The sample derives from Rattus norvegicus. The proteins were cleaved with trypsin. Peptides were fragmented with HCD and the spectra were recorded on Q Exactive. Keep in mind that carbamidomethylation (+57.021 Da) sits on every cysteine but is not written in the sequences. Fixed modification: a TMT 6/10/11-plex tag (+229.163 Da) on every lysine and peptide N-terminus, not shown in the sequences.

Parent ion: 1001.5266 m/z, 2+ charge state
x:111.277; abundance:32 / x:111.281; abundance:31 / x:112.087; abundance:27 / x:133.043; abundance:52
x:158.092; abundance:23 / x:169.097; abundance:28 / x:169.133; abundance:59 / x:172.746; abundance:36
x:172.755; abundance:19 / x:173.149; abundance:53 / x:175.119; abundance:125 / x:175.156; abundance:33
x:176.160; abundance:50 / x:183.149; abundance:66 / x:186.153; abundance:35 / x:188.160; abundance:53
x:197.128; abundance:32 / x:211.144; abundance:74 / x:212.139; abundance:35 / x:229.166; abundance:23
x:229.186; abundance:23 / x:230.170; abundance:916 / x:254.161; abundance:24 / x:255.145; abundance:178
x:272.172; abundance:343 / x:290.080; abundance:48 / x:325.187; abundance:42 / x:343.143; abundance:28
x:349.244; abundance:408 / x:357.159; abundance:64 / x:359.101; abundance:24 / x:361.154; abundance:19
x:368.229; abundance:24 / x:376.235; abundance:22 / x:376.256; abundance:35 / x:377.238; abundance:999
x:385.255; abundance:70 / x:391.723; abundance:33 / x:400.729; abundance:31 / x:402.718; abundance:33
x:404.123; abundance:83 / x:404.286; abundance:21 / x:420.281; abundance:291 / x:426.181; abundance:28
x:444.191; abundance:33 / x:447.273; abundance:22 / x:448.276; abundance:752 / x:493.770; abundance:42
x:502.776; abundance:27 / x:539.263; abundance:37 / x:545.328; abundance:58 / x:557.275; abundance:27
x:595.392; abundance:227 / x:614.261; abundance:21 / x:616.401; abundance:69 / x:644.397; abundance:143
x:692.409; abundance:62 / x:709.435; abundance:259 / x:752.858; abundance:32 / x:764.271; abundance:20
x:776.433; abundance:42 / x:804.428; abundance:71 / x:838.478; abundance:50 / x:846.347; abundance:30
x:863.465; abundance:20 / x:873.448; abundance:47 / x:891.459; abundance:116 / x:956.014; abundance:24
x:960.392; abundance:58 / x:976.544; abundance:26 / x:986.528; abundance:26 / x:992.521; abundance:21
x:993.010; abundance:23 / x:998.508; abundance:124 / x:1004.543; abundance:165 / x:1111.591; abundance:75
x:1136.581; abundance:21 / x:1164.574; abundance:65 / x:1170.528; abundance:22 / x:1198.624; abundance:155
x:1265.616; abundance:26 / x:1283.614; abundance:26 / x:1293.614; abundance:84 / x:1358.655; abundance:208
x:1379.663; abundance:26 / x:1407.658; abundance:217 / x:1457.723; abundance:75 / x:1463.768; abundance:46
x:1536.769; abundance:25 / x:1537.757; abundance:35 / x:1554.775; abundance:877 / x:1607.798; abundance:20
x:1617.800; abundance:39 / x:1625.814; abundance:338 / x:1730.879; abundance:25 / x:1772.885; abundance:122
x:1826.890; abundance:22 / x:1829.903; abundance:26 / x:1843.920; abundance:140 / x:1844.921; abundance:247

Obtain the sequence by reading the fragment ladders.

The precursor appears at m/z 1001.5266 with charge 2+; its neutral mass is 2001.039 Da.

y ions read from the C-terminal end; the starting point is water plus a proton (19.018):
y1 175.119: +156.101 = R
y2 272.172: +97.053 = P
y3 385.255: +113.083 = L/I
y5 595.392: +210.137 = maybe L/I + P; order not shown
y6 709.435: +114.043 = N
y7 838.478: +129.043 = E
y8 998.508: +160.030 = C(+57.02)
y9 1111.591: +113.083 = L/I
y10 1198.624: +87.033 = S
y11 1358.655: +160.031 = C(+57.02)
y12 1457.723: +99.068 = V
y13 1554.775: +97.052 = P
y14 1625.814: +71.039 = A
Beyond the last y ion, up to the whole peptide (MH+): 376.23 = F with the terminal +229.16

The b series goes from the N-terminus, and its starting value is a proton (1.007):
b1 377.238: +376.231 = F with the terminal +229.16
b2 448.276: +71.038 = A
b3 545.328: +97.052 = P
b4 644.397: +99.069 = V
b5 804.428: +160.031 = C(+57.02)
b6 891.459: +87.031 = S
b7 1004.543: +113.084 = L/I
b8 1164.574: +160.031 = C(+57.02)
b9 1293.614: +129.040 = E
b10 1407.658: +114.044 = N
b12 1617.800: +210.142 = maybe L/I + P; order not shown
b13 1730.879: +113.079 = L/I
How far from the last b ion to MH+ minus water? 253.16 = maybe P + R; order not shown

Combined: FAPVCSLCEN(210.142 Da)LPR. These steps give only the mass of each gap. L is written for L/I.

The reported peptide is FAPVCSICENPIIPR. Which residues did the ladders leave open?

- PI: calculated 210.137, observed 210.142
The peptide's calculated mass is 2001.038 Da.

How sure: near certain, 99%
Explained peaks: R-NH3 immonium (112.087) | C(cam) immonium (133.043) | y1-NH3 (158.092) | internal-AP (169.097) | internal-PV-CO (169.133) | y1 (175.119) | internal-PI-CO (183.149) | internal-PV (197.128) | internal-PI (211.144) | tag ion (230.170) | y2-H2O (254.161) | y2-NH3 (255.145) | y2 (272.172) | internal-CE (290.080) | internal-NPI (325.187) | internal-CSI-H2O (343.143) | a1 (349.244) | internal-PVC (357.159) | internal-CSI (361.154) | y3-NH3 (368.229) | b1 (377.238) | y3 (385.255) | internal-CEN (404.123) | a2 (420.281) | internal-PVCS (444.191) | b2 (448.276) | b3 (545.328) | internal-PVCSI (557.275) | y5 (595.392) | a4 (616.401) | b4 (644.397) | y6-NH3 (692.409) | y6 (709.435) | a5 (776.433) | b5 (804.428) | y7 (838.478) | a6 (863.465) | b6-H2O (873.448) | b6 (891.459) | a7 (976.544) | b7-H2O (986.528) | prec-H2O 2+ (992.521) | prec-NH3 2+ (993.010) | y8 (998.508) | b7 (1004.543) | y9 (1111.591) | a8 (1136.581) | b8 (1164.574) | y10 (1198.624) | a9 (1265.616) | b9 (1293.614) | y11 (1358.655) | a10 (1379.663) | b10 (1407.658) | y12 (1457.723) | y13-H2O (1536.769) | y13-NH3 (1537.757) | y13 (1554.775) | y14-H2O (1607.798) | b12 (1617.800) | y14 (1625.814) | b13 (1730.879)